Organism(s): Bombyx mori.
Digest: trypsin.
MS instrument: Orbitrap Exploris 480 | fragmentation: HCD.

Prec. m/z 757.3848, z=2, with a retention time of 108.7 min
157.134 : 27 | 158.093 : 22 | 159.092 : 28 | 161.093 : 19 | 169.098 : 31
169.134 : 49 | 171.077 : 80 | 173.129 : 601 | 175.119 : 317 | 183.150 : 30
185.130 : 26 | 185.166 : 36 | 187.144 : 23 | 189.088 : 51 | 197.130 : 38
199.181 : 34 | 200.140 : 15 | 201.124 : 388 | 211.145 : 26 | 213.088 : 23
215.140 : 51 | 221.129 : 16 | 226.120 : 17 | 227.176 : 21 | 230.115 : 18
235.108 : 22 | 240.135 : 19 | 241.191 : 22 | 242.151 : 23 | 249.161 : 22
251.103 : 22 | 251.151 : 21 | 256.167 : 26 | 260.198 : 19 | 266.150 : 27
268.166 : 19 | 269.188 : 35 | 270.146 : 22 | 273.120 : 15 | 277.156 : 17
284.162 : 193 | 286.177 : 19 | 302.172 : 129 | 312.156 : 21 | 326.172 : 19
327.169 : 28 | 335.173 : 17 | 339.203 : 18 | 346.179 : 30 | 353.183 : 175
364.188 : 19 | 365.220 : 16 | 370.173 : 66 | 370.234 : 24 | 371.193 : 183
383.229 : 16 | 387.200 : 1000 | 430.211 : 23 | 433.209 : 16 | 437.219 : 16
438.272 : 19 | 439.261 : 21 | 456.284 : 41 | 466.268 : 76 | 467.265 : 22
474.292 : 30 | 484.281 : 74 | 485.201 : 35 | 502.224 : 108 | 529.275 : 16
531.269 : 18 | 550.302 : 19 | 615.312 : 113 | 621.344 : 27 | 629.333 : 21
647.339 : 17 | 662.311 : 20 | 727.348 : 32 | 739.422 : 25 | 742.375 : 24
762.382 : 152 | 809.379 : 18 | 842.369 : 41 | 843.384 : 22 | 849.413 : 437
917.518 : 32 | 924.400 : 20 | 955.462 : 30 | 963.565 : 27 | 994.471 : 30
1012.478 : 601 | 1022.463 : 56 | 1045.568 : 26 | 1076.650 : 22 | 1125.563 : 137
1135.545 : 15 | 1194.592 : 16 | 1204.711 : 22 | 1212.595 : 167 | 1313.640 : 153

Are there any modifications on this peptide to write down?
No, nothing to report.

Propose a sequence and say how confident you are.
SLTSLYSFIDPDR (prob. 99%)

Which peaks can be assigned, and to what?
158.093 -> y1-NH3, 161.093 -> internal TS-CO, 171.077 -> internal TS-H2O, 173.129 -> a2, 175.119 -> y1, 187.144 -> internal LT-CO, 189.088 -> internal TS, 197.130 -> internal LT-H2O, 201.124 -> b2, 213.088 -> internal DP, 215.140 -> internal LT, 235.108 -> internal SF, 249.161 -> internal LY-CO, 251.103 -> internal YS, 273.120 -> y2-NH3, 277.156 -> internal LY, 284.162 -> b3-H2O, 302.172 -> b3, 326.172 -> internal IDP, 346.179 -> internal SLY-H2O, 364.188 -> internal SLY, 370.173 -> y3-NH3, 371.193 -> b4-H2O, 387.200 -> y3, 484.281 -> b5-H2O, 485.201 -> y4-NH3, 502.224 -> y4, 615.312 -> y5, 647.339 -> b6-H2O, 762.382 -> y6, 849.413 -> y7, 994.471 -> y8-H2O, 1012.478 -> y8, 1125.563 -> y9, 1194.592 -> y10-H2O, 1212.595 -> y10, 1313.640 -> y11

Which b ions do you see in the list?
b2 and b3.

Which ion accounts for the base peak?
m/z 387.200 is labelled y3, which refers to the last 3 residues (PDR), charge 1+.

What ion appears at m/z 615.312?
Ion: y5. m/z: 615.312. Corresponds to the last 5 residues (IDPDR), charge 1+.